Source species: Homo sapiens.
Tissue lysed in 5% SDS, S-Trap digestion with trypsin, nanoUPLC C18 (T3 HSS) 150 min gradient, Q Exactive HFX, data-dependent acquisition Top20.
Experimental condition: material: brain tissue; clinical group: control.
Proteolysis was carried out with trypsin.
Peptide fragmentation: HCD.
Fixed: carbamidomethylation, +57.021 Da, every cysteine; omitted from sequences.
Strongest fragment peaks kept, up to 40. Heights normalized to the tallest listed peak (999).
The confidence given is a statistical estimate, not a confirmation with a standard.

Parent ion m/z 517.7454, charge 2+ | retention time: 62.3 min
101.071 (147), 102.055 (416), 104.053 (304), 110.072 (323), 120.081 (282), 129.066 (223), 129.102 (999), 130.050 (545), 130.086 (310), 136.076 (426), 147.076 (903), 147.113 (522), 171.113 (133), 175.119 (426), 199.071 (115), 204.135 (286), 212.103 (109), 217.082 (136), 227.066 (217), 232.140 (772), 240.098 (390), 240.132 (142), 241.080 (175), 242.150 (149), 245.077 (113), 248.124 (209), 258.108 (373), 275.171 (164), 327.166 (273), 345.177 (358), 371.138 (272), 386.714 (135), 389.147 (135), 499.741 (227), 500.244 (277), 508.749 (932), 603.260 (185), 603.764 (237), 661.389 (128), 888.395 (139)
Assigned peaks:
m/z 147.076: y1 +Q
m/z 248.124: y2 +T
m/z 345.177: y3 +P
m/z 258.108: b2 +EQ
m/z 389.147: b3 +M
m/z 129.066: y1-H2O
m/z 130.050: y1-NH3
m/z 327.166: y3-H2O
m/z 240.098: b2-H2O
m/z 241.080: b2-NH3
m/z 371.138: b3-H2O
m/z 102.055: a1
m/z 101.071: immonium Q
m/z 104.053: immonium M
Top candidate: EQMLTSPTQ
Confidence: 0.99
Modifications: none
Elemental formula: C42H71N11O17S
Calculated monoisotopic mass: 1033.4750 Da
Error: +1.2 ppm
Bonds covered: 5 of 8
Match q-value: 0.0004
Residues the ladder does not order: E1-Q2, L4-S6